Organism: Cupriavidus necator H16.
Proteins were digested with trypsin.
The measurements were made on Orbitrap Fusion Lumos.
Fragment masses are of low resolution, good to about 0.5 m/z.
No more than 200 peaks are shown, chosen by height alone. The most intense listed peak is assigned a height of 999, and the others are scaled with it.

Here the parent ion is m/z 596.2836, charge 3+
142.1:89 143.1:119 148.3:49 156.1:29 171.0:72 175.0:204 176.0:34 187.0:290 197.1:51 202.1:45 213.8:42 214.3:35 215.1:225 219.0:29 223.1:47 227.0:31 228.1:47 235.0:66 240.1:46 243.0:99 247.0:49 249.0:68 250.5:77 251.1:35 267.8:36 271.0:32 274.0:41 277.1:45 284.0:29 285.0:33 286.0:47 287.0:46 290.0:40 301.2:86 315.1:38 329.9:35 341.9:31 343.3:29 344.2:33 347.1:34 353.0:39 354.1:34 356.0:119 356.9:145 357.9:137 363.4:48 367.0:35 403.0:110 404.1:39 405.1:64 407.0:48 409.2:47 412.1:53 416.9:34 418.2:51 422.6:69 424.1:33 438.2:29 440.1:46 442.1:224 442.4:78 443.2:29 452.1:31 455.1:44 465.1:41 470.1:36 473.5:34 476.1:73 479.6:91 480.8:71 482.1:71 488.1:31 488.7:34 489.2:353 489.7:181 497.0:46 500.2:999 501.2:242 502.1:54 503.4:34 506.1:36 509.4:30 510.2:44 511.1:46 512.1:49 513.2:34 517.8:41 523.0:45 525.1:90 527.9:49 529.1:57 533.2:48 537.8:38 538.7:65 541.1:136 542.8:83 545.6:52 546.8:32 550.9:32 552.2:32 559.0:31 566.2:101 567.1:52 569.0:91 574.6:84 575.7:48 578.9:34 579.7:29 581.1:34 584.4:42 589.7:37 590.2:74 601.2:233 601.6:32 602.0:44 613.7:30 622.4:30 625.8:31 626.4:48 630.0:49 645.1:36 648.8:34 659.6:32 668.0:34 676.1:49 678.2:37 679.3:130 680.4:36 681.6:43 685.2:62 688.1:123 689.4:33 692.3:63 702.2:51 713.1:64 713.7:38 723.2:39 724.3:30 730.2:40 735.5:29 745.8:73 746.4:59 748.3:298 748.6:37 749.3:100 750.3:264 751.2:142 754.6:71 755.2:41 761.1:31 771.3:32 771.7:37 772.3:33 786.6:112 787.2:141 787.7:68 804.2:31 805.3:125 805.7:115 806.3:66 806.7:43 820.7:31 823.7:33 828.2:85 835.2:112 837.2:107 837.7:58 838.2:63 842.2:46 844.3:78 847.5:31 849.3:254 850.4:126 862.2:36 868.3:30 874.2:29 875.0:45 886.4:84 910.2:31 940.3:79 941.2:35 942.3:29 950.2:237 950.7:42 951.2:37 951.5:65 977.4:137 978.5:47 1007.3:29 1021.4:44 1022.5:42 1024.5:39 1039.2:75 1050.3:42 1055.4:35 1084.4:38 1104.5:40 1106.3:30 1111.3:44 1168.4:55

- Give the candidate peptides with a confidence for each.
  1) LTM[+15.9949]EKGESM[+15.9949]FTPLDR | 99%

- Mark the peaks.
  175.0 is y1+; 290.0 is y2+; 500.2 is y4+; 601.2 is y5+; 748.3 is y6+; 525.1 is y13+++; 837.2 is y14++; 215.1 is b2+; 805.3 is b7+; 187.0 is a2+; 301.2 is y5++ or b5-H2O++; 403.0 is b7++ or y3+; 501.2 is y4+ 13C

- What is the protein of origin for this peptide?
  Argininosuccinate synthase (argG, Q0JY61), residues 387 to 401.

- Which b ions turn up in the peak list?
  b2 and b7.

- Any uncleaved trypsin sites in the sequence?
  1 (after K5).

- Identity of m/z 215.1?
  The signal at m/z 215.1 is annotated b2+: the first 2 residues (LT), charge 1+.